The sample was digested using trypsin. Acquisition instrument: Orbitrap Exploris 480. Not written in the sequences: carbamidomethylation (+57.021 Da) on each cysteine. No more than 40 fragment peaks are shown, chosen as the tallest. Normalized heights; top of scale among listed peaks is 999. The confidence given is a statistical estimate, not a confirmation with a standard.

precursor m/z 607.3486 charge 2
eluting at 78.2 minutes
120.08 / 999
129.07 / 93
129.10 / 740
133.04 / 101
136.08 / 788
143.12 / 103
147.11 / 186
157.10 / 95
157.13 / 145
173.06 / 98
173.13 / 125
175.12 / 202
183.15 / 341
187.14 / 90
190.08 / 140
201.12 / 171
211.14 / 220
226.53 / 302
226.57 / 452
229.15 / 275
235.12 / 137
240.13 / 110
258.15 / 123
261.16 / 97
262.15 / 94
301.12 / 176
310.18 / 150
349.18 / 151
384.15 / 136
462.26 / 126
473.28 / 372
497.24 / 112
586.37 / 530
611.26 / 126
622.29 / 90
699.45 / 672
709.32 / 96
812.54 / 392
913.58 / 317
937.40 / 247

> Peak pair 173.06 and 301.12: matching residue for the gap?
The residue mass of glutamine (Q) is 128.06, which matches the gap of 128.06.

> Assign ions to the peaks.
173.06 b2, 175.12 y1, 301.12 b3, 384.15 b4-18, 473.28 y5, 497.24 b5-18, 586.37 y6, 699.45 y7, 812.54 y8, 913.58 y9

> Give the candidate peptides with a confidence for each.
DGQTLIIGGLAR, very high, 99%

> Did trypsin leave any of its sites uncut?
Zero.

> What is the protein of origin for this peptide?
Type II and III secretion system protein (ENT78_05115, A0A7V4NE80), residues 695 to 706.

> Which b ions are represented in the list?
b2 and b3.

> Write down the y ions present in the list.
y1, y5, y6, y7, y8 and y9.